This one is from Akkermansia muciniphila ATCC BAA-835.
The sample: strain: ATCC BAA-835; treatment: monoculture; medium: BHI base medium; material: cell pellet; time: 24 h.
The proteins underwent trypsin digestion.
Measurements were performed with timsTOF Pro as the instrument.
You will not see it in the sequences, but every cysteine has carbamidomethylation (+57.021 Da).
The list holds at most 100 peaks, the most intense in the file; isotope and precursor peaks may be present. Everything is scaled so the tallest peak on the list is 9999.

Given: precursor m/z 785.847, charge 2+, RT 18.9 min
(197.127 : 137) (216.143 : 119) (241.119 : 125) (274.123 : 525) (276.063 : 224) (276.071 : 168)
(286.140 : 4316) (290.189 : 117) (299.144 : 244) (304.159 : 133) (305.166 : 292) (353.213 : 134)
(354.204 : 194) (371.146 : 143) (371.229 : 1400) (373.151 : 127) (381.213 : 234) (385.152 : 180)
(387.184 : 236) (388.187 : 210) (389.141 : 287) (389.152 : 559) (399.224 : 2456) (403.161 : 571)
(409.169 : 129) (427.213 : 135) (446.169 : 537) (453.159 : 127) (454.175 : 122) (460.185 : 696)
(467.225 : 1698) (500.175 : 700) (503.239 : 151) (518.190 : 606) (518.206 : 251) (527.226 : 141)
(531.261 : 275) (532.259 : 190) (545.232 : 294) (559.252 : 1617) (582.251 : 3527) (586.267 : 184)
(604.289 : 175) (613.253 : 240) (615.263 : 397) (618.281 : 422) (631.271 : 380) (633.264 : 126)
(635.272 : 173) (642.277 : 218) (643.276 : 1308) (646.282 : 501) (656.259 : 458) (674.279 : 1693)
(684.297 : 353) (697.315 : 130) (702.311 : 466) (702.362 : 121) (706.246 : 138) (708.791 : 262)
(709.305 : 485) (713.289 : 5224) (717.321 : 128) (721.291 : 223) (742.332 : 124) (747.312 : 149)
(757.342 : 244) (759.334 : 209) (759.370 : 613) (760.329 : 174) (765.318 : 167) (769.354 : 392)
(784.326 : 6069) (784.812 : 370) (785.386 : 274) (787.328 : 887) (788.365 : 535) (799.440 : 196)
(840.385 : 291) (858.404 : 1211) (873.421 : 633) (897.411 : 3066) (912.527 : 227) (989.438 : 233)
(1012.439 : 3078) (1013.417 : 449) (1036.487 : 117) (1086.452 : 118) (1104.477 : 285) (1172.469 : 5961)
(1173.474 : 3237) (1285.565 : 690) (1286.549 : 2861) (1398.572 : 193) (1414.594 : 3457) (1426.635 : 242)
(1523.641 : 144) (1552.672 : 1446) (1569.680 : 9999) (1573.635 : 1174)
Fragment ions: 304.159 -> y2, 467.225 -> y3, 582.251 -> y4, 713.289 -> y5, 897.411 -> y7, 1012.439 -> y8, 1172.469 -> y9, 1285.565 -> y10, 643.276 -> y10^2+, 1414.594 -> y11, 757.342 -> y12^2+, 286.140 -> b3, 399.224 -> b4, 559.252 -> b5, 674.279 -> b6, 858.404 -> b8, 989.438 -> b9, 1104.477 -> b10, 381.213 -> b4-H2O, 656.259 -> b6-H2O, 769.354 -> b7-H2O, 840.385 -> b8-H2O, 1086.452 -> b10-H2O, 371.229 -> a4, 531.261 -> a5, 646.282 -> a6, 274.123 -> int IC, 276.063 -> int CD, 385.152 -> int EIC-H2O, 403.161 -> int EIC, 460.185 -> int CDLA, 518.190 -> int EICD, 1173.474 -> y9 13C
Leading candidate: GVEICDLAMDYER [99%]
Mods: only the fixed ones
Formula: C65H103N17O24S2
Theoretical neutral mass: 1569.6803 Da
Bonds covered: 10 of 12
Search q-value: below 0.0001
Protein's organism: Akkermansia muciniphila
Neutral mass: 1569.679 Da
Further peaks fit a co-eluting peptide: DTVAFYGDPAWTAR [z=2] - 387.184 -> b4, 697.315 -> b6, 873.421 -> y8, 1036.487 -> y9